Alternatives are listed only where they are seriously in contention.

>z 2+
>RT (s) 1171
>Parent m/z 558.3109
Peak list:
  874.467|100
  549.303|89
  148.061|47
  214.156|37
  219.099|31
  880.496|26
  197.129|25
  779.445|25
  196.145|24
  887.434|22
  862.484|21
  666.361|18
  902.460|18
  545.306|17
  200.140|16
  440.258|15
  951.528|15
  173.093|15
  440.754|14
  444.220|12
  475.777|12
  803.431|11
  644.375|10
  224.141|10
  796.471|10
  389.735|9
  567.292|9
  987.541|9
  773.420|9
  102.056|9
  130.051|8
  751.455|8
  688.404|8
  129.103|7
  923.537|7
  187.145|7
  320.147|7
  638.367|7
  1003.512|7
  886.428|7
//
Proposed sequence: QIADRVLTAE
P(correct): 99%
Modified residues: none; Mass error: +8.1 ppm; Backbone bonds with an ion: 6 of 9; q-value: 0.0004; Observed mass: 1114.607 Da; Specificity: one end was not made by the enzyme; Order not fixed by the main ion series: Q1-I2, R5-L7
Assigned peaks: imm. E at 102.056; y1-H2O at 130.051; y1 at 148.061; TA internal at 173.093; a2 at 214.156; y2 at 219.099; b2-H2O at 224.141; y3 at 320.147; b7-H2O^2+ at 389.735; b8-H2O^2+ at 440.258; b8-NH3^2+ at 440.754; b9-H2O^2+ at 475.777; parent-H2O^2+ at 549.303; b5-NH3 at 567.292; b6-NH3 at 666.361; y6 at 688.404; b7-NH3 at 779.445; b7 at 796.471; y7 at 803.431; y8 at 874.467; b8-NH3 at 880.496; b9-NH3 at 951.528

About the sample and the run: The origin of the sample is Desulfofundulus sp. TPOSR. The sample: strain: TPOSR (DSM 110707); genome: GCF_011393055.1; material: cells; treatment: methanol (20 mM) as electron donor; time: mid-exponential phase. The sample was digested using trypsin. Fragmentation: HCD; instrument: Orbitrap Exploris 480.